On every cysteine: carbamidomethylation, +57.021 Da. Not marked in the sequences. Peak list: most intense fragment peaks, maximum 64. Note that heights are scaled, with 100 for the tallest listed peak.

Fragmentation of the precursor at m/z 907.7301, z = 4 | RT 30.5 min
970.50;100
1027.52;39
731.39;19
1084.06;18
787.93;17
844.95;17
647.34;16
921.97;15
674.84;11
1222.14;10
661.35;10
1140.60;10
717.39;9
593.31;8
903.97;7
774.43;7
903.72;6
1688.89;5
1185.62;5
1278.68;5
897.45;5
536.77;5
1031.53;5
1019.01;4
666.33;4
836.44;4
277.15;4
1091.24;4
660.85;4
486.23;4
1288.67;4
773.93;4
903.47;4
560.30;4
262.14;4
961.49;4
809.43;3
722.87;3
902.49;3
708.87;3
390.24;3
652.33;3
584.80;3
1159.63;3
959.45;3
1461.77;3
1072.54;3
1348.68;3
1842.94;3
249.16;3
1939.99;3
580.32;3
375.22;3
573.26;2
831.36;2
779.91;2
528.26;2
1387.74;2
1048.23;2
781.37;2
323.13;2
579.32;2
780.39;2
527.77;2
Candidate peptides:
1. NNKESSGNKLLYILNPPETQVEKEQITGQIDK (99%)
Theoretical neutral mass: 3626.8792 Da
Explained intensity: 92%
Protein: E3 ubiquitin-protein ligase RBBP6 (RBBP6, Q7Z6E9)
Protein positions: 1578-1609
Protein's organism: Homo sapiens
Residues whose order the peaks leave open: N1-K3, S6-N8, P17-Q20, G28-Q29, D31-K32
Identified fragments: 262.14 (y2+), 375.22 (y3+), 560.30 (y5+), 661.35 (y6+), 774.43 (y7+), 902.49 (y8+), 1031.53 (y9+), 1159.63 (y10+), 580.32 (y10++), 1288.67 (y11+), 1387.74 (y12+), 1842.94 (y16+), 921.97 (y16++), 1939.99 (y17+), 970.50 (y17++), 647.34 (y17+++), 1027.52 (y18++), 1084.06 (y19++), 1140.60 (y20++), 1222.14 (y21++), 1278.68 (y22++), 1048.23 (y28+++), 1091.24 (y29+++), 486.23 (b4+), 573.26 (b5+), 831.36 (b8+), 959.45 (b9+), 1072.54 (b10+), 536.77 (b10++), 1185.62 (b11+), 593.31 (b11++), 1348.68 (b12+), 674.84 (b12++), 1461.77 (b13+), 731.39 (b13++), 787.93 (b14++), 1688.89 (b15+), 844.95 (b15++), 961.49 (y17-H2O++), 1019.01 (y18-NH3++), 527.77 (b10-H2O++), 528.26 (b10-NH3++), 584.80 (b11-NH3++), 666.33 (b12-NH3++), 722.87 (b13-NH3++), 836.44 (b15-NH3++), 903.47 (parent-NH3++++), 249.16 (internal-LY-CO), 277.15 (internal-LY), 390.24 (internal-LLY), 652.33 (internal-PPETQV), 903.72 (parent-NH3++++ iso1), 903.97 (parent-NH3++++ iso2)

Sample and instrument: Organism of origin: Homo sapiens. Conditions of this sample: strain: HEK293T; material: cells. For digestion, trypsin was used. The spectra were recorded with HCD fragmentation.